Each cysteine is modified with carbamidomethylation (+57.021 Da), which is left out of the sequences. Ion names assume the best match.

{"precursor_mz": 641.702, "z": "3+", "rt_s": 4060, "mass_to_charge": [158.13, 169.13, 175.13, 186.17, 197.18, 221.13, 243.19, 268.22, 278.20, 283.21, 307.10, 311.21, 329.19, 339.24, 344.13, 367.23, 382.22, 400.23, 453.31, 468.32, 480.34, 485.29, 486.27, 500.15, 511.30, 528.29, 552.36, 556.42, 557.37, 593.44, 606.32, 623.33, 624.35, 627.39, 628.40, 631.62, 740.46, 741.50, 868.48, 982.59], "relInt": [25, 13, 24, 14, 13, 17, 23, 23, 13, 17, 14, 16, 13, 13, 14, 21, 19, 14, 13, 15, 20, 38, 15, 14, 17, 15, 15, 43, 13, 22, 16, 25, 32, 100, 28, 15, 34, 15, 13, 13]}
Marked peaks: {"a(2) or y(1)-NH3": 158.13, "b(2)-NH3": 169.13, "y(1)": 175.13, "b(2)": 186.17, "y(4)(2+)": 243.19, "b(3)": 283.21, "b(4)": 382.22, "b(5)": 453.31, "y(4)-NH3": 468.32, "y(4)": 485.29, "y(4) isotope": 486.27, "b(10)(2+)": 528.29, "b(6)": 552.36, "y(5)": 556.42, "y(5) isotope": 557.37, "y(6)": 627.39, "y(6) isotope": 628.40, "y(7)": 740.46, "y(7) isotope": 741.50, "y(8)": 868.48, "y(9)": 982.59}
Plausible peptides:
1. NAPVAVLLYNQLAAPNVR (confident)
PTMs: none
Chemical formula: C87H143N25O24
Theoretical neutral mass: 1922.0738 Da
Explained intensity: 60%
Precursor neutral mass: 1922.084 Da
Stretches of unproven order: N1-A2, L7-Y9, P15-V17

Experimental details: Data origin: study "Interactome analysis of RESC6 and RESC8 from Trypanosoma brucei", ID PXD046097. The origin of the sample is Trypanosoma brucei. The study asks how the organizer protein RESC14 shapes protein interactions within the RNA editing substrate binding complex in Trypanosoma brucei mitochondria. RESC6 and RESC8 were TurboID-tagged in a RESC14 RNAi background, biotinylated mitochondrial proteins were pulled down with streptavidin, and the parental 29-13 cells served as the negative control. Sample details: strain: procyclic form 29-13; material: mitochondrial extract; extract: streptavidin pulldown of biotinylated proteins; genotype: RESC6-TurboID, RESC14 RNAi. Digestion of the proteins employed trypsin. Instrument: Orbitrap Fusion Lumos, HCD. Fragment masses are of low resolution, good to about 0.5 m/z.